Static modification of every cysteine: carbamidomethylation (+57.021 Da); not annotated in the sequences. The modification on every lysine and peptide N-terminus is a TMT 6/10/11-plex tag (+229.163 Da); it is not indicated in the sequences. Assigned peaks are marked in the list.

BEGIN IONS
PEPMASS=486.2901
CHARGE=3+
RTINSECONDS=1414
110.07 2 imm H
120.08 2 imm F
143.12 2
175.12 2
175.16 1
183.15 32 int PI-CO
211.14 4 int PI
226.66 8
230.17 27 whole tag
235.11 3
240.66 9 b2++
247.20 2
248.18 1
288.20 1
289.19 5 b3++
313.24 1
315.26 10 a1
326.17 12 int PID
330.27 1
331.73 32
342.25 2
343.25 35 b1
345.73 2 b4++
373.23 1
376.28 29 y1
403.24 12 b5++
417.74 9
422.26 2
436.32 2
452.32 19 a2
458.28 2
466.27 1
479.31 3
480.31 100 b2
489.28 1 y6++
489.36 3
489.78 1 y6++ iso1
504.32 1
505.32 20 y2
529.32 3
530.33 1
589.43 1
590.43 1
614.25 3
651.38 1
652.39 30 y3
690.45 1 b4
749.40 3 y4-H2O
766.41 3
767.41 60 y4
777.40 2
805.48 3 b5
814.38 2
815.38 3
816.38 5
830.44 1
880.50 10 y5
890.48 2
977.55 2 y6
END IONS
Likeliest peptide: LHPIDFEK (confidence 99%)
Chemical formula: C63[13C]8H111N13[15N]2O17
Error: -0.5 ppm
Share of listed intensity explained: 80%
Residues the ladder does not order: none

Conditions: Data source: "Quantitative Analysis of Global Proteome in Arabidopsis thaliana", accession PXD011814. The biological material was derived from Arabidopsis thaliana. Conditions of this sample: material: seedling. The proteins had been digested by trypsin. The mass spectrometer used was Q Exactive, with HCD as the fragmentation method.